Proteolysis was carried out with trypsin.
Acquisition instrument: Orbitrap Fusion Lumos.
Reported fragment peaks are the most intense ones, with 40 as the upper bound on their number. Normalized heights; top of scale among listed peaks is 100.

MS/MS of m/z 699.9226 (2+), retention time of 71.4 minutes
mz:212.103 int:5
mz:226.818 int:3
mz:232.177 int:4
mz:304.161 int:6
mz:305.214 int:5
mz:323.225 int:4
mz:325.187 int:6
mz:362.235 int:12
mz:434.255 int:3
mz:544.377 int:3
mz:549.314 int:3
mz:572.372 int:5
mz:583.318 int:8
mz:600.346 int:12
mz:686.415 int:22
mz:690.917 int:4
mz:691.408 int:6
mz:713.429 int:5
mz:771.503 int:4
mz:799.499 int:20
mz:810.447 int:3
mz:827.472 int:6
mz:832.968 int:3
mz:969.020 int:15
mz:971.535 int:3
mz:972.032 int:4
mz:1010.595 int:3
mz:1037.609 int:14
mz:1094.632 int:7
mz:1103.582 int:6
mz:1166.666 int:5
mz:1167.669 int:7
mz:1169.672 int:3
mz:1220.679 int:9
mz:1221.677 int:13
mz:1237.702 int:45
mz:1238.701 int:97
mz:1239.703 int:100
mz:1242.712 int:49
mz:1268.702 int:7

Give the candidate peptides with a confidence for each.
(tmtpro)-GPLNLPNLTR (99%)

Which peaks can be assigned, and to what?
intact tag (305.214); PLN internal (325.187); b1 (362.235); a3 (544.377); b3 (572.372); y5-NH3 (583.318); y5 (600.346); b4 (686.415); p-H2O²⁺ (690.917); p-NH3²⁺ (691.408); y6 (713.429); a5 (771.503); b5 (799.499); y7-NH3 (810.447); y7 (827.472); b7 (1010.595); y9 (1037.609)

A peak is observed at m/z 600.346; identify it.
m/z 600.346 = y5; the last 5 residues (PNLTR), charge 1+.

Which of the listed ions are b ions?
b1, b3, b4, b5 and b7.

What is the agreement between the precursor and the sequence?
The calculated m/z is 699.9230, so the error is -0.6 ppm.